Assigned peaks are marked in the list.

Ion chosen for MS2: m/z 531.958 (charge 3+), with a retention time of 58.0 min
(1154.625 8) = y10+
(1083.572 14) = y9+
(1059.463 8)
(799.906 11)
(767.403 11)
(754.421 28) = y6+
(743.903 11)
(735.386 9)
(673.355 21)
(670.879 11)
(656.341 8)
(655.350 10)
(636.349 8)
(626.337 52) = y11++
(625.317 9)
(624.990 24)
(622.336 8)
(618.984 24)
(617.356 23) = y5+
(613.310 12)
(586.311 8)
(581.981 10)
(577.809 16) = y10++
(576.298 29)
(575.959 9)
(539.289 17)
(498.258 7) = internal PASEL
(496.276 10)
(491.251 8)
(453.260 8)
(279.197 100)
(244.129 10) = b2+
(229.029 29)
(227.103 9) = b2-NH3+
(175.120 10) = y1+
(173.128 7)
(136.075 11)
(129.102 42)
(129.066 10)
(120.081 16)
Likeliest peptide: KDVPASELHELLSR
How sure: confident
Modified residues: none | Formula: C69H116N20O23 | Calculated mass: 1592.8522 Da | Bonds covered: 7 of 13 | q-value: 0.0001 | Protein match: Serine/threonine-protein phosphatase 2A 56 kDa regulatory subunit beta isoform (PPP2R5B, Q15173) | Order not shown by the fragments: K1-D2, S6-L8, E10-S13

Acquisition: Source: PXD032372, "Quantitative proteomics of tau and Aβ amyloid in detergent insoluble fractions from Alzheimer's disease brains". Origin (species): Homo sapiens. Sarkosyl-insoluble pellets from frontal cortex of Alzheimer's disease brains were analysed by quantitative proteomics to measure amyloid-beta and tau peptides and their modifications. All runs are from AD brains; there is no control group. Conditions of this sample: material: frontal cortex; clinical group: Alzheimer's disease. Enzyme used for proteolysis: Lys-N. How were the spectra acquired? On Orbitrap Eclipse, using HCD.